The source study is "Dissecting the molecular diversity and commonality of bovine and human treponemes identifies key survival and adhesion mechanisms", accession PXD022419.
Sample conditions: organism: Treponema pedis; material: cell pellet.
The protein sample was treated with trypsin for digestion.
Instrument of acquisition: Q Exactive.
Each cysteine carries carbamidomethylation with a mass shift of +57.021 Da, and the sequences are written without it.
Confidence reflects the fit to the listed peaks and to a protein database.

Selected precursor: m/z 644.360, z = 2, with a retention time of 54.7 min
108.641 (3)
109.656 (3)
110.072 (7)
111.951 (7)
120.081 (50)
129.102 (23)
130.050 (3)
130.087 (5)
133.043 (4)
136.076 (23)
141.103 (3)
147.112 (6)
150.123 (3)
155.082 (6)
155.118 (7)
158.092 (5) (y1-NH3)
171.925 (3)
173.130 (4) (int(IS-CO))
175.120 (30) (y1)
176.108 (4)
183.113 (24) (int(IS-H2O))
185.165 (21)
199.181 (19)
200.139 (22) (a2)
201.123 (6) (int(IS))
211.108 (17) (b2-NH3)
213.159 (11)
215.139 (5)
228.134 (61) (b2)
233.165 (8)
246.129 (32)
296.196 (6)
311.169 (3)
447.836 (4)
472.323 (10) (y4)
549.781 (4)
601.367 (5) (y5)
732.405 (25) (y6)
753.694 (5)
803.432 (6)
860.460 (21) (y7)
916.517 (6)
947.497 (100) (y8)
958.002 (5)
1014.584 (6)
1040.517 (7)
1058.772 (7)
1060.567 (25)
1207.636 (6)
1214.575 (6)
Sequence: LNISQMELALR
Confidence: 0.99
PTMs: none
Share of listed intensity explained: 48%
From protein: DNA-binding protein (TPE_0634, S5ZSQ4)
Location: 20-30